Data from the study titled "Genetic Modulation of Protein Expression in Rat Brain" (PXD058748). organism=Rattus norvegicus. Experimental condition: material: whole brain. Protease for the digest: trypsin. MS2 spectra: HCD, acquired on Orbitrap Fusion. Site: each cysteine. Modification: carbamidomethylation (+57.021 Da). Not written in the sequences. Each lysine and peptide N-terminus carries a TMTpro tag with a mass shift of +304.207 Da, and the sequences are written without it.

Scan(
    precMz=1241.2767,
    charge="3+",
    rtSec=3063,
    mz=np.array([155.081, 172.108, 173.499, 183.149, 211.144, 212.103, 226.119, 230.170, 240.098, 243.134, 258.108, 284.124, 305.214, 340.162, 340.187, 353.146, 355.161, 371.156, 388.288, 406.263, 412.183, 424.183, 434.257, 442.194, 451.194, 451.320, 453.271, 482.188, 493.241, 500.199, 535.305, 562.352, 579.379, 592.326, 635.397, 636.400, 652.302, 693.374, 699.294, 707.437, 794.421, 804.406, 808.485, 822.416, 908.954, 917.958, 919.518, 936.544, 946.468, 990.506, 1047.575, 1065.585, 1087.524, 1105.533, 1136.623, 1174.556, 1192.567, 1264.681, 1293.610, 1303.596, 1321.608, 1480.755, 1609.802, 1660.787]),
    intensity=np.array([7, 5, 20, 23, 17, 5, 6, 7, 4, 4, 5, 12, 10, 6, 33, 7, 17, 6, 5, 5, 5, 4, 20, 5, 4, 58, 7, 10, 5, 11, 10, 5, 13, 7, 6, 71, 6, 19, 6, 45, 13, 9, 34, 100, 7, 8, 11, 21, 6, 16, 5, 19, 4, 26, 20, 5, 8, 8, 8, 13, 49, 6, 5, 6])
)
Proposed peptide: ETGTEPADSEPLELGGPGAESEQAEQTAGQK (confident)
Modified residues: only the fixed ones; Molecular formula: C143[13C]14H251N37[15N]4O62; Calculated monoisotopic mass: 3720.8099 Da; Explained intensity: 90%; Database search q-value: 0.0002; Protein: Hypoxia up-regulated protein 1 (Hyou1, A0A8J8XLC6); Protein positions: 1030-1060; Organism: Rattus norvegicus
Interpreted peaks: int. GP = 155.081, int. PL-CO = 183.149, int. PL = 211.144, int. GGP = 212.103, int. PGA = 226.119, int. EQ-H2O = 240.098, int. LE = 243.134, int. EQ = 258.108, int. PAD = 284.124, intact tag = 305.214, int. EPL = 340.187, int. PGAE = 355.161, int. PADS = 371.156, a(1) = 406.263, b(1) = 434.257, int. PGAES = 442.194, y(1) = 451.320, int. PLEL = 453.271, int. PADSE = 500.199, b(2) = 535.305, y(2)-NH3 = 562.352, y(2) = 579.379, b(3) = 592.326, y(3) = 636.400, b(4) = 693.374, y(4) = 707.437, a(5) = 794.421, b(5)-H2O = 804.406, y(5) = 808.485, b(5) = 822.416, y(15)-H2O^2 = 908.954, y(15)^2 = 917.958, y(6)-NH3 = 919.518, y(6) = 936.544, y(16)^2 = 946.468, b(7) = 990.506, y(7)-H2O = 1047.575, y(7) = 1065.585, b(8)-H2O = 1087.524, b(8) = 1105.533, y(8) = 1136.623, b(9)-H2O = 1174.556, b(9) = 1192.567, y(9) = 1264.681, a(10) = 1293.610, b(10)-H2O = 1303.596, b(10) = 1321.608, y(11) = 1480.755, y(12) = 1609.802, b(13) = 1660.787